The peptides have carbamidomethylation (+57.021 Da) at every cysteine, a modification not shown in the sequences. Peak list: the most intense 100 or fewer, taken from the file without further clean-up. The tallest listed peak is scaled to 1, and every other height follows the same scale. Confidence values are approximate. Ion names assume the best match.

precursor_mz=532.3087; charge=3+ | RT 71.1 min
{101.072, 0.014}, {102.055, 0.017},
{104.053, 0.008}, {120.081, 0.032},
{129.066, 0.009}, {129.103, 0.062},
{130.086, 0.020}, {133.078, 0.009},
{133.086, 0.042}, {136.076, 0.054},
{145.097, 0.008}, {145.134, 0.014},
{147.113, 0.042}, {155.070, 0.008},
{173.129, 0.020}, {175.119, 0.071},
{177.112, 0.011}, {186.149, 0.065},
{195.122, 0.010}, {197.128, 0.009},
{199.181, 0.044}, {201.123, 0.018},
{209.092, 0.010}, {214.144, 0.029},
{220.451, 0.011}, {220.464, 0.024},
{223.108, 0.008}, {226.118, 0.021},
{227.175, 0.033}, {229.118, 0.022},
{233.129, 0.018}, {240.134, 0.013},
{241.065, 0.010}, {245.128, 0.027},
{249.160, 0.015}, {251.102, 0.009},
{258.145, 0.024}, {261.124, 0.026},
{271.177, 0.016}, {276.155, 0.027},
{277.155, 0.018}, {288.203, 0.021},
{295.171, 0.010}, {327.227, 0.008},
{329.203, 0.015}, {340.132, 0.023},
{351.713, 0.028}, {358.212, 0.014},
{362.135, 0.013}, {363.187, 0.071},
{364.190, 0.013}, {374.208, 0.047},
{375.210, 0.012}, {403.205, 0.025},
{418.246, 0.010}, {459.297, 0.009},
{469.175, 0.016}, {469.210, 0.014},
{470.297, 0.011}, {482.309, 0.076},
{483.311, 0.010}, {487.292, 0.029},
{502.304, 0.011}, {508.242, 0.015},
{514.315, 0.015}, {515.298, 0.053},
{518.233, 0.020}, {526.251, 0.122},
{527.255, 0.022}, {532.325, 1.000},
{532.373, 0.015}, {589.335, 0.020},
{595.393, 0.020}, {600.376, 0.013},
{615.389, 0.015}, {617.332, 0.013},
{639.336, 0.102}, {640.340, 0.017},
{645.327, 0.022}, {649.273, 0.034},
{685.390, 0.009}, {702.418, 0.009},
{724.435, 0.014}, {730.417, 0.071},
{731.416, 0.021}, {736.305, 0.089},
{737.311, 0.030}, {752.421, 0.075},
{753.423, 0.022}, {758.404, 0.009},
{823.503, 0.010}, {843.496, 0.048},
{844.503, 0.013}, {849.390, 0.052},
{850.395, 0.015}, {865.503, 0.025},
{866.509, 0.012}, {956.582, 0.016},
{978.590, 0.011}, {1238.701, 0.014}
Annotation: 102.055 is imm E | 129.103 is y1-H2O+ | 130.086 is y1-NH3+ | 136.076 is imm Y | 147.113 is y1+ | 201.123 is a2+ | 229.118 is b2+ | 258.145 is y2-H2O+ | 276.155 is y2+ | 363.187 is y3+ | 364.190 is y3+ M+1 | 374.208 is PYL internal | 375.210 is PYL internal M+1 | 487.292 is PYLL internal | 502.304 is KPYL internal | 508.242 is y4-H2O+ | 526.251 is y4+ | 527.255 is y4+ M+1 | 589.335 is a5+ | 600.376 is PYLLL internal | 617.332 is b5+ | 639.336 is y5+ | 640.340 is y5+ M+1 | 702.418 is a6+ | 730.417 is b6+ | 731.416 is b6+ M+1 | 752.421 is y6+ | 753.423 is y6+ M+1 | 843.496 is b7+ | 844.503 is b7+ M+1 | 865.503 is y7+ | 866.509 is y7+ M+1 | 956.582 is b8+ | 978.590 is y8+ | 1238.701 is y10+
Match: IDKPYLLLIYSEK
Estimated confidence: confident, 99%
Chemical formula: C77H123N15O21
Precursor mass error: +1.5 ppm
Share of listed intensity explained: 32%
Bonds covered: 10 of 12
Organism: Homo sapiens

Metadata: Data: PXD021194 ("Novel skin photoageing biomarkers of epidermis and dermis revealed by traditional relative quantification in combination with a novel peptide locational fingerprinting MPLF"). The biological source of the sample is Homo sapiens. Conditions of this sample: material: skin epidermis. Protein digestion was performed with trypsin. The mass spectrometer used was Q Exactive, with HCD as the fragmentation method.